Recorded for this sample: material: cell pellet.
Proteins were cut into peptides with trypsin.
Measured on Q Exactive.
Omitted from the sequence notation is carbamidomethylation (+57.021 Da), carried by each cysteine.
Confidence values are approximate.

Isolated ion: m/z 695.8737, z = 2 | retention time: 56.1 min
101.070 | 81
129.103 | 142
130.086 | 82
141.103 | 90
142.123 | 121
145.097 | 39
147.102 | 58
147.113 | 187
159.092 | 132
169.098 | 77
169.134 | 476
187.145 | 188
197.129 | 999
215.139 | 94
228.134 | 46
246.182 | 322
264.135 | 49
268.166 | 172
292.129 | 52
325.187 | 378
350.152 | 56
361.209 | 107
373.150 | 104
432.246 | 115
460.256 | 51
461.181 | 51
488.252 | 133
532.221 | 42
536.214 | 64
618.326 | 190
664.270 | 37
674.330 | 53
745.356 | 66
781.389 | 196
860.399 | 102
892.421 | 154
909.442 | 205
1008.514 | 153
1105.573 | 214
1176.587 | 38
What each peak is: b2-H2O 197.13 | int PVQ 325.19 | y2 246.18 | y9 1105.57 | y7 909.44 | y6 781.39 | y5 618.33 | a2 187.15 | y1 147.11 | b3-H2O 268.17 | y7-NH3 892.42 | y8 1008.51 | y1-H2O 129.10 | int PVQY 488.25 | imm(W) 159.09 | y4 432.25 | y3 361.21 | int WAD 373.15 | b2 215.14 | int AP-CO 141.10 | y1-NH3 130.09 | imm(Q) 101.07 | int AP 169.10 | int YWAD 536.21 | int YW 350.15 | int PVQYW 674.33 | int QY 292.13 | int QY-CO 264.14 | int VQ 228.13
Interpretation: ITAPVQYWADVK
Probability correct: 99%
Mods: none | Chemical formula: C66H99N15O18 | Calculated monoisotopic mass: 1389.7293 Da | Mass error: +2.6 ppm | Share of listed intensity explained: 82% | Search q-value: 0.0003 | Neutral mass: 1389.733 Da